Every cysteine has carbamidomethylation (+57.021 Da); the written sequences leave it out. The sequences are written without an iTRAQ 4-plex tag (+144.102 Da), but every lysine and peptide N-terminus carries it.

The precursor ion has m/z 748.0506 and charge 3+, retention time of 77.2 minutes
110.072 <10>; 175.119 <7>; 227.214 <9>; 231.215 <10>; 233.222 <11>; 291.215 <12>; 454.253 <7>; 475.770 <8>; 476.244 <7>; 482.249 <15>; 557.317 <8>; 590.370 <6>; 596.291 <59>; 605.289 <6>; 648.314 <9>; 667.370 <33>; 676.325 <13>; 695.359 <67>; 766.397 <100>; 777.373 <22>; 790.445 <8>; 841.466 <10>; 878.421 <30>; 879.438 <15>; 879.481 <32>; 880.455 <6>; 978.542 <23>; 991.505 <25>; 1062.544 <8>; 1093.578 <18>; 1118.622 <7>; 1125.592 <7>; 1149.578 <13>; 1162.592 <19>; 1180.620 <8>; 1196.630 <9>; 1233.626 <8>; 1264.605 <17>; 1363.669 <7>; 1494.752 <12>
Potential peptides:
  EAHNVALVDSAITTAEETAR: 0.99
Modified residues: only the fixed ones
Molecular formula: C91[13C]3H156N27[15N]O35
Precursor mass error: -2.6 ppm
Bond coverage: 15 of 19
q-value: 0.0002
Protein: Glutamate racemase (murI, Q5F6P9)
Position in protein: 202-221
Species: Neisseria gonorrhoeae
Neutral mass: 2241.130 Da
Residues whose order the peaks leave open: E1-H3, E17-A19
Fragment annotation: imm(H) at 110.072, y1 at 175.119, a3 at 454.253, y4 at 476.244, b3 at 482.249, b4 at 596.291, y5 at 605.289, y6 at 676.325, b5 at 695.359, b6 at 766.397, y7 at 777.373, y8 at 878.421, b7 at 879.481, b8 at 978.542, y9 at 991.505, y10 at 1062.544, b9 at 1093.578, y11 at 1149.578, b10-H2O at 1162.592, b11-H2O at 1233.626, y12 at 1264.605, y13 at 1363.669
Probable second peptide in the scan: ALNNLGNHFAASVAEGLEK, 3+, precursor 748.41. Ions: y1 at 291.215, b4 at 557.317, y6 at 790.445, b7 at 841.466, y10 at 1118.622, b9 at 1125.592, b10 at 1196.630

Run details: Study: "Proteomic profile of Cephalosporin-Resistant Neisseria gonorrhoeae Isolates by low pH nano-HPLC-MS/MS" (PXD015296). This sample is of Neisseria gonorrhoeae origin. Recorded for this sample: material: cells; medium: GC agar; time: 20 h growth; extract: whole-cell lysate, tryptic peptides; itraq channels: reference strain ATCC 49226 (114) and three cephalosporin-resistant clinical isolates (115, 116, 117). The protease here was trypsin. Source instrument: Q Exactive.